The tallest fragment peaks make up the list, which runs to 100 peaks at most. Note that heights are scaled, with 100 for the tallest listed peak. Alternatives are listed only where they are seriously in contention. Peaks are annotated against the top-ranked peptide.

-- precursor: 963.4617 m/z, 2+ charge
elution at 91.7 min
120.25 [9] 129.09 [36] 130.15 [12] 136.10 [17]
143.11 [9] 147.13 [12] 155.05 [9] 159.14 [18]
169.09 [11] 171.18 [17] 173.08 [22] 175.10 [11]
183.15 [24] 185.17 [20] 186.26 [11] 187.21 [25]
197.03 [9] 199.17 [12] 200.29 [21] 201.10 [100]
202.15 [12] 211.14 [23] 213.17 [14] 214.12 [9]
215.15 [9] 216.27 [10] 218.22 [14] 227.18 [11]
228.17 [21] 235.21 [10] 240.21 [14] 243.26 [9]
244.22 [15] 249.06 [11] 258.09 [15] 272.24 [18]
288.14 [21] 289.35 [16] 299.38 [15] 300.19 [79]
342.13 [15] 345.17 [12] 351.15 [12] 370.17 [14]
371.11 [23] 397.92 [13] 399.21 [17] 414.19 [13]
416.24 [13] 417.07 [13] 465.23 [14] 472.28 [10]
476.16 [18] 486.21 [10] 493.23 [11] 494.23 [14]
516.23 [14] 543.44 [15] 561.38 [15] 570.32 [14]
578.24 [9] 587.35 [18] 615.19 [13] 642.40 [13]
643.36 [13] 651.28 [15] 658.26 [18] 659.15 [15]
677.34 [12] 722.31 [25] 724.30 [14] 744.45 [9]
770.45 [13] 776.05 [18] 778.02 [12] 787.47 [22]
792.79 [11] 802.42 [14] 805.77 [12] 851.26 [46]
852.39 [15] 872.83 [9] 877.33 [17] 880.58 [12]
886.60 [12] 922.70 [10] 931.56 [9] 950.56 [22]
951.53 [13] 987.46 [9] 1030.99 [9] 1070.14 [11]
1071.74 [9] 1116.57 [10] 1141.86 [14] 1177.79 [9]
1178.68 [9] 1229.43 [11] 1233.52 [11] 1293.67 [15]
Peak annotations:
129.09 y1-H2O
147.13 y1
173.08 a2
183.15 b2-H2O
201.10 b2
218.22 y2
272.24 a3 or y3-NH3
300.19 b3
399.21 b4
486.21 b5
651.28 y7
722.31 y8
851.26 y9
852.39 y9 iso1
950.56 y10
951.53 y10 iso1
1293.67 y13
Top candidate: AEVVSFDDLVEAGSM(+15.99)AAAK
Match confidence: very strong
Intensity explained: 31%; Backbone bonds with an ion: 11 of 18; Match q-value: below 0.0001; Measured neutral mass: 1924.909 Da; Order taken from the database: A1-E2, D7-L9, G13-A17

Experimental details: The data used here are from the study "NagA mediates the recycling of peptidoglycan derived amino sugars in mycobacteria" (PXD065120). Biological source: Mycolicibacterium smegmatis. Conditions of this sample: material: whole cells; medium: Middlebrook 7H9; time: mid-exponential phase (OD600 0.8); genotype: wild type. Enzymatic digestion was performed using trypsin. Instrument | Orbitrap Fusion. The fragment scans are low resolution (about ±0.5 m/z).